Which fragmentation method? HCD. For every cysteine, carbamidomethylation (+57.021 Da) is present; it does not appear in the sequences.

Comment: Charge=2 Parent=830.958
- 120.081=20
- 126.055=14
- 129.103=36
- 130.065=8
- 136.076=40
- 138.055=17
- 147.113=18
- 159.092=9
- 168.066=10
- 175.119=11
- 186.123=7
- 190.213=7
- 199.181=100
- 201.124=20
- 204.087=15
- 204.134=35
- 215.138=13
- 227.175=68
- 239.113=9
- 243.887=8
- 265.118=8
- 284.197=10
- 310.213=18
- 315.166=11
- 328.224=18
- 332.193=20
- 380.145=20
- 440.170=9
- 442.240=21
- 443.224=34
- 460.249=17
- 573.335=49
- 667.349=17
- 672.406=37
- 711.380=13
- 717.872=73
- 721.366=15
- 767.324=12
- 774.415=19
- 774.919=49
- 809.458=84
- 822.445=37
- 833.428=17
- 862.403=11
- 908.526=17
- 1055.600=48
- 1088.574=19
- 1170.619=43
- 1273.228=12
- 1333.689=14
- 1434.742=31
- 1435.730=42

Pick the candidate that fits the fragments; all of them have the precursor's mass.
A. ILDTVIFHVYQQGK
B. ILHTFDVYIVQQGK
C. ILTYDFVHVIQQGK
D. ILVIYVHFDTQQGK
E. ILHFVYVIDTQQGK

C fits best.

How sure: 0.99
Fragment assignments: 120.081 (imm. F) | 129.103 (y1-18) | 136.076 (imm. Y) | 147.113 (y1) | 186.123 (y2-18) | 199.181 (a2) | 204.134 (y2) | 215.138 (internal-LT) | 227.175 (b2) | 265.118 (internal-TY) | 310.213 (b3-18) | 315.166 (y3-17) | 328.224 (b3) | 332.193 (y3) | 380.145 (internal-TYD) | 442.240 (y4-18) | 443.224 (y4-17) | 460.249 (y4) | 573.335 (y5) | 667.349 (y11^2+) | 672.406 (y6) | 717.872 (y12^2+) | 774.415 (y13^2+) | 809.458 (y7) | 822.445 (parent-17^2+) | 908.526 (y8) | 1055.600 (y9) | 1088.574 (b9) | 1170.619 (y10) | 1333.689 (y11) | 1434.742 (y12)